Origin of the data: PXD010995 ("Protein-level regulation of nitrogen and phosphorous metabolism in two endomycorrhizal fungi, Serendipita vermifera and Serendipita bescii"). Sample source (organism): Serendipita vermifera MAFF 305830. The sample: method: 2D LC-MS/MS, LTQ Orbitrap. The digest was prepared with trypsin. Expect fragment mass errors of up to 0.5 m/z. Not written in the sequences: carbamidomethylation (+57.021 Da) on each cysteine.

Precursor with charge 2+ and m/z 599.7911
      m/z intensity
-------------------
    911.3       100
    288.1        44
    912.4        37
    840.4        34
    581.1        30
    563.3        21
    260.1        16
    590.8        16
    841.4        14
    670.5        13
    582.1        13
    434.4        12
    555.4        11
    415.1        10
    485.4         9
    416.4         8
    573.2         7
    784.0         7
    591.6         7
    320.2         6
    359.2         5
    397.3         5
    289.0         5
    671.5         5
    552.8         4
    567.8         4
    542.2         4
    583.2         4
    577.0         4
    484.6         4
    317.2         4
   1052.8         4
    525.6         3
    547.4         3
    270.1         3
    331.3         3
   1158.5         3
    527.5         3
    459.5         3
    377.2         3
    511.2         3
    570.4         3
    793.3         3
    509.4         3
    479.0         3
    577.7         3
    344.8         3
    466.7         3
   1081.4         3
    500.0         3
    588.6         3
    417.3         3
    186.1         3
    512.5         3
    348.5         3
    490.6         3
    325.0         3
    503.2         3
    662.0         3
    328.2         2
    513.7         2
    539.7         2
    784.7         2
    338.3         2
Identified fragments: y3 = 397.3; y5 = 555.4; y6 = 670.5; y8 = 840.4; y9 = 911.3; b2 = 288.1; b3 = 359.2; b4 = 416.4; b2-H2O = 270.1; b5-H2O = 511.2; a2 = 260.1; a3 = 331.3; prec-H2O²⁺ = 590.8; b4 M+1 = 417.3; y6 M+1 = 671.5; y8 M+1 = 841.4; y9 M+1 = 912.4
Peptide candidates:
1. TWAGLDGTSYK (99%)
Mods: none
Elemental formula: C54H79N13O18
Error: +0.9 ppm
Share of listed intensity explained: 58%
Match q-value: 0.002
From protein: Glycoside hydrolase family 16 protein (M408DRAFT_75317, A0A0C2WEJ9)
Protein positions: 167-177
Observed mass: 1197.568 Da
Residues whose order the peaks leave open: T1-W2, G7-T8, S9-K11